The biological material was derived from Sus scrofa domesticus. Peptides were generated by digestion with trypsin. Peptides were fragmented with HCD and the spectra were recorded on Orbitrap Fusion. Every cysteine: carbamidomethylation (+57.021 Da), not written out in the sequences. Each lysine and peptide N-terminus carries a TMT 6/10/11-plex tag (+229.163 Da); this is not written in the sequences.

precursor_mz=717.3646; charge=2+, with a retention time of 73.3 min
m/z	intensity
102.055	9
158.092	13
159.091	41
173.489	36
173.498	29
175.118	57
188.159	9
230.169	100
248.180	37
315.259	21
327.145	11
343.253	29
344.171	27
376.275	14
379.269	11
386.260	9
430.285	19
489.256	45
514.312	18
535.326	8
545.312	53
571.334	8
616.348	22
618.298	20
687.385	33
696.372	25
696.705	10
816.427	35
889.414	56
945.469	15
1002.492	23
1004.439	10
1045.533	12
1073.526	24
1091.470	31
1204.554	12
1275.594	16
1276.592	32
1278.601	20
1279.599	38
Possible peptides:
#1 LSDAAEEGAWR (very high, 99%)
PTMs: only the fixed ones
Formula: C59[13C]4H97N16[15N]O21
Mass error: -0.2 ppm
Intensity explained: 67%
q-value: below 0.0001
Source protein: Protein-glutamine gamma-glutamyltransferase 2 (TGM2, A0A0B8RZZ6)
Residues: 79-89
Species: Sus scrofa
Neutral mass: 1432.715 Da
Residues the ladder does not order: none
Assignments:
imm(E) 102.055
y_1-NH3 158.092
imm(W) 159.091
y_1 175.118
intact tag 230.169
a_1 315.259
b_1 343.253
y_2-NH3 344.171
b_2 430.285
y_4 489.256
b_3 545.312
b_4 616.348
y_5 618.298
b_5 687.385
b_6 816.427
y_8 889.414
b_7 945.469
b_8 1002.492
y_9 1004.439
a_9 1045.533
b_9 1073.526
y_10 1091.470